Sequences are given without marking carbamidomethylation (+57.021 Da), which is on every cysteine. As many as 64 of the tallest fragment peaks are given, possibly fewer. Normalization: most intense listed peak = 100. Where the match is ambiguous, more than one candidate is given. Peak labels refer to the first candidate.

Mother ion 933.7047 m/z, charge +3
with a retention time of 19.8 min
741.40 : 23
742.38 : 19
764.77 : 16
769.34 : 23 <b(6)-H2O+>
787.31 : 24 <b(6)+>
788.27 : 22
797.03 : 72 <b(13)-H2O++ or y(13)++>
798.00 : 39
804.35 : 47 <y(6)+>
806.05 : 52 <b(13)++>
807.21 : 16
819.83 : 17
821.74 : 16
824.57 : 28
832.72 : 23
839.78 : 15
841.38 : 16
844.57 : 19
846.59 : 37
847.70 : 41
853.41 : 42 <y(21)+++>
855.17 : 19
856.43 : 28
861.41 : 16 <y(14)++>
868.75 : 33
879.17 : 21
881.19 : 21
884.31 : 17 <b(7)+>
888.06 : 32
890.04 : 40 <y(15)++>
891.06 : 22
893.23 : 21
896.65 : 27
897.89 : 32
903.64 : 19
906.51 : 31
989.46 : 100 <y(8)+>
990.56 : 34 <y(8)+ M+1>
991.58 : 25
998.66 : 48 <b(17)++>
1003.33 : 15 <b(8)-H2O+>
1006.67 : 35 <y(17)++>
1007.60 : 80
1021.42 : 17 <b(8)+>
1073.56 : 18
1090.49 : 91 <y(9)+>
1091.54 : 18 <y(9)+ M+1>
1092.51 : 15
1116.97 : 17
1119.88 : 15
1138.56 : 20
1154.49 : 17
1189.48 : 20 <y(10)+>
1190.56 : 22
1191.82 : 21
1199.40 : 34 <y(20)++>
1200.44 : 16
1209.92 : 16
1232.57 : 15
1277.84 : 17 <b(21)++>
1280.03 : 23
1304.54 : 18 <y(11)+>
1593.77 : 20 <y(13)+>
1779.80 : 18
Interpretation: ELCSCHPHGQCEDVTGQCTCHAR (prob. 0.99)
PTMs: only the fixed ones | Elemental formula: C107H167N39O40S5 | Calculated mass: 2798.0836 Da | Matched intensity: 45% | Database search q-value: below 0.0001 | Source protein: Scavenger receptor class F member 2 (SCARF2, Q96GP6) | Residues: 124-146 | Species: Homo sapiens | Neutral mass: 2798.092 Da | Order not fixed by the main ion series: E1-L2, S4-H6, C11-E12, G16-Q17, C18-H21, A22-R23

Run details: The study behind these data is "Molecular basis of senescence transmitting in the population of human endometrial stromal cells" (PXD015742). Derived from Homo sapiens. Conditions of this sample: strain: endometrial stromal cells from menstrual blood; material: conditioned medium (secretome); treatment: sublethal H2O2 oxidative stress (senescent); time: 7 days after oxidative stress; medium: serum-free DMEM/F12, 16 h conditioning. enzyme=trypsin. Instrument used: LTQ Orbitrap Velos. Low-resolution MS/MS; allow 0.5 m/z on fragment masses.